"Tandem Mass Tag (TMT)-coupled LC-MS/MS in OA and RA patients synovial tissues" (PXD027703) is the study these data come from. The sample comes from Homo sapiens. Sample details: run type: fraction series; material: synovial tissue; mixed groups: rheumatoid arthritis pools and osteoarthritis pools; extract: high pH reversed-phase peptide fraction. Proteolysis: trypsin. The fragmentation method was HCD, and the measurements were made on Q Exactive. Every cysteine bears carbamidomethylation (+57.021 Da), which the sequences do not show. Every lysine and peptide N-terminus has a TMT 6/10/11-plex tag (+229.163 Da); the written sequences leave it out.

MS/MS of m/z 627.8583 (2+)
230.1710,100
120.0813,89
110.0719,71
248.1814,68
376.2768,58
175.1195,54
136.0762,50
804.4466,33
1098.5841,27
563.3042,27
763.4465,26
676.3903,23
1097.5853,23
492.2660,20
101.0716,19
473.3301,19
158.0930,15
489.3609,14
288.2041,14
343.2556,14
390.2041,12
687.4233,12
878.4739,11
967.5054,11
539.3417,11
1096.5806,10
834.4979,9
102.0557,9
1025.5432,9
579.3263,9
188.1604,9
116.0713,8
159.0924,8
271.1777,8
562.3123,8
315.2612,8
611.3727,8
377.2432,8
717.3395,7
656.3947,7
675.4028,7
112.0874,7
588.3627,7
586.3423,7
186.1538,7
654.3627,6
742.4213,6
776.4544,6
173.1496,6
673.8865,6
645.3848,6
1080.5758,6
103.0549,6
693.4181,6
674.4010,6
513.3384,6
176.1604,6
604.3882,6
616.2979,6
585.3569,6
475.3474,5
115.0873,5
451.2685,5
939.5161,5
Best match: FN[Deamidated]ALQYLR, very high, 99%
Formula: C56[13C]4H92N13[15N]O15; Bond coverage: 7 of 7; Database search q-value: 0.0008; From protein: Lumican (LUM, P51884); Species: Homo sapiens
Fragment assignments:
175.1195 y1
288.2041 y2
451.2685 y3
579.3263 y4
763.4465 y6
878.4739 y7
377.2432 b1
492.2660 b2
563.3042 b3
676.3903 b4
804.4466 b5
967.5054 b6
158.0930 y1-NH3
271.1777 y2-NH3
776.4544 a5
939.5161 a6
101.0716 Q immonium
112.0874 R-NH3 immonium
120.0813 F immonium
136.0762 Y immonium
230.1710 intact tag